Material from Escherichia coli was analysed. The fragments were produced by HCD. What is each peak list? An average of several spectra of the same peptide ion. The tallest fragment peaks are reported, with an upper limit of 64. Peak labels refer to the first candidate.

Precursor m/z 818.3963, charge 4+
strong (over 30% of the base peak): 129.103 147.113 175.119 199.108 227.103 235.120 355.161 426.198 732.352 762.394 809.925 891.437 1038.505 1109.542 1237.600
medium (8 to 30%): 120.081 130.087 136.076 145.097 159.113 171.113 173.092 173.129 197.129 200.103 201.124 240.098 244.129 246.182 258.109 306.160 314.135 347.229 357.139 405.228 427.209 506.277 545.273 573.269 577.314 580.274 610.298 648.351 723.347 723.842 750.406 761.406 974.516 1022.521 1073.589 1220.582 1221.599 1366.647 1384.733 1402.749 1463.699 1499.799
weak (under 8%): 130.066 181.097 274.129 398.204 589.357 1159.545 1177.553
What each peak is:
- 175.119: y1 +R
- 306.160: y2 +M
- 405.228: y3 +V
- 506.277: y4 +T
- 577.314: y5 +A
- 648.351: y6 +A
- 762.394: y7 +N
- 891.437: y8 +E
- 1038.505: y9 +F
- 1109.542: y10 +A
- 1237.600: y11 +Q
- 1366.647: y12 +E
- 1463.699: y13 +P
- 732.352: y13(2+)
- 1220.582: y11-NH3
- 610.298: y11-H2O(2+)
- 723.347: y13-H2O(2+)
- 723.842: y13-NH3(2+)
- 145.097: internal AT-CO
- 171.113: internal TP-CO
- 173.092: internal AT
- 173.129: internal TV-CO
- 181.097: internal TP-H2O
- 199.108: internal TP
- 200.103: internal QA
- 201.124: internal TV
- 227.103: internal PE
- 240.098: internal EQ-H2O
- 244.129: internal AAT
- 258.109: internal EQ
- 355.161: internal PEQ
- 426.198: internal PEQA
- 573.269: internal PEQAF
- 120.081: imm. F
- 136.076: imm. Y
- 427.209: internal PEQA+i
- 1221.599: y11-NH3+i
Best hit: PNC[Carbamidomethyl]LLLADLPFM[Oxidation]AYATPEQAFENAATVMR, 0.90
Chemical formula: C145H224N36O44S3
Theoretical neutral mass: 3269.5559 Da
Source protein: 3-methyl-2-oxobutanoate hydroxymethyltransferase (panB, P31057)
Protein positions: 77-105
Taxon: Escherichia coli